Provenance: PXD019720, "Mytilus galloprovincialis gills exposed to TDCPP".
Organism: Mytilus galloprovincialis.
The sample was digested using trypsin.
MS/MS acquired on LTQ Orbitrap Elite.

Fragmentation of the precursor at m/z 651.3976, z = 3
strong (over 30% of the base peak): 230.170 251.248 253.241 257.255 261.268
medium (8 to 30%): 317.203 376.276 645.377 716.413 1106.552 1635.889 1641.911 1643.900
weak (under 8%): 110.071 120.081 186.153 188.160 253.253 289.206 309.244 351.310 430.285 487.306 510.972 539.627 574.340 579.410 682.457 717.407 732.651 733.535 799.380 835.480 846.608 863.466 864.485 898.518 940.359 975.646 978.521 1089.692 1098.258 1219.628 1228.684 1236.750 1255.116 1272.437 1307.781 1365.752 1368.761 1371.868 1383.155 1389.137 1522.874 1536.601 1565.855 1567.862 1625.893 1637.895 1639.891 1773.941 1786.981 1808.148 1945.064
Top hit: (tmt)-SIGSAAFNELK(tmt)K(tmt)
Reliability: 0.99
Close rivals: nothing close
PTMs: a TMT 6/10/11-plex tag on the N-terminus, a TMT 6/10/11-plex tag on K11 and a TMT 6/10/11-plex tag on K12; Molecular formula: C80[13C]12H153N18[15N]3O24; Calculated monoisotopic mass: 1951.1711 Da; Precursor error: -0.1 ppm; Matched intensity: 25%; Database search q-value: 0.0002; Observed mass: 1951.171 Da; Residues whose order the peaks leave open: none
Fragment matches:
120.081,imm. F
230.170,whole tag
289.206,a1
317.203,b1
376.276,y1
430.285,b2
487.306,b3
574.340,b4
645.377,b5
716.413,b6
733.535,y2
835.480,a7
846.608,y3
863.466,b7
975.646,y4
1089.692,y5
1106.552,b9
1219.628,b10
1236.750,y6
1307.781,y7
1522.874,y10